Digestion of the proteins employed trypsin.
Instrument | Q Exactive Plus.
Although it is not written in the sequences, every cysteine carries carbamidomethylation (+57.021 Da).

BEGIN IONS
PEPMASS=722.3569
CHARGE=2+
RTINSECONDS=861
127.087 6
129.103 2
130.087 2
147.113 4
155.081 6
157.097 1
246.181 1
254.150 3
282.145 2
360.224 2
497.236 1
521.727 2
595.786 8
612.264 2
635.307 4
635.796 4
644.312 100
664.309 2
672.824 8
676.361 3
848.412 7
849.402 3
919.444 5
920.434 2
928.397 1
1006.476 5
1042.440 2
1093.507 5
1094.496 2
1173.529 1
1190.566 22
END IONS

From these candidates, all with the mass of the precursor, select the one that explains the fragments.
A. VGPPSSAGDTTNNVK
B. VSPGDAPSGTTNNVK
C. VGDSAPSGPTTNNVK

The peptide is VGPPSSAGDTTNNVK (A).

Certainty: 99%
Interpreted peaks: 147.113 is y(1), 246.181 is y(2), 360.224 is y(3), 676.361 is y(6), 848.412 is y(8), 919.444 is y(9), 1006.476 is y(10), 1093.507 is y(11), 1190.566 is y(12), 595.786 is y(12)²⁺, 644.312 is y(13)²⁺, 672.824 is y(14)²⁺, 157.097 is b(2), 254.150 is b(3), 130.087 is y(1)-NH3, 1173.529 is y(12)-NH3, 635.796 is y(13)-NH3²⁺, 664.309 is y(14)-NH3²⁺, 129.103 is a(2), 127.087 is int(GP-CO), 155.081 is int(GP), 282.145 is int(PPS), 497.236 is int(PPSSAG)